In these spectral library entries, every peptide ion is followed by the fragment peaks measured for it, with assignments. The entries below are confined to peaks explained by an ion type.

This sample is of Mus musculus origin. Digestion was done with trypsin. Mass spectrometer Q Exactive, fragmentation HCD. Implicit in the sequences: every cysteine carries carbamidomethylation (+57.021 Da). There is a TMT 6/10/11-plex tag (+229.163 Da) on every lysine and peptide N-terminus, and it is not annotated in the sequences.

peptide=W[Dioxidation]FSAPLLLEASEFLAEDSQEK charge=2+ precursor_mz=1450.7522
120.081=21% "immonium F"
183.149=11% "int(PL-CO)"
211.145=23% "int(PL)"
230.171=100% "intact tag"
376.276=46% "y1+"
420.244=33% "a1+"
448.240=62% "b1+"
505.317=10% "y2+"
567.315=50% "a2+"
595.308=40% "b2+"
654.345=28% "a3+"
664.327=20% "b3-H2O+"
682.339=74% "b3+"
720.409=66% "y4+"
725.383=29% "a4+"
753.377=56% "b4+"
835.438=10% "y5+"
963.517=30% "b6+"
1035.515=8% "y7+"
1076.597=9% "b7+"
1077.601=9% "b7+ isotope"
Certainty: high, 90%

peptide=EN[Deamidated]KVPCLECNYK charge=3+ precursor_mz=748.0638
230.170=100% "intact tag"
258.091=10% "int(PC)"
331.217=6% "a1+"
359.213=11% "b1+"
376.275=34% "y1+"
416.252=32% "b3++"
429.338=8% "int(KV-CO)"
457.333=7% "int(KV)"
465.786=33% "b4++"
474.239=56% "b2+"
539.339=19% "y2+"
594.327=20% "b6++"
650.870=8% "b7++"
653.381=15% "y3+"
715.390=9% "b8++"
813.411=17% "y4+"
831.497=15% "b3+"
884.976=6% "y10++"
902.570=8% "a4+"
930.565=13% "b4+"
942.451=11% "y5+"
1055.536=6% "y6+"
1312.622=21% "y8+"
Certainty: very high, 99%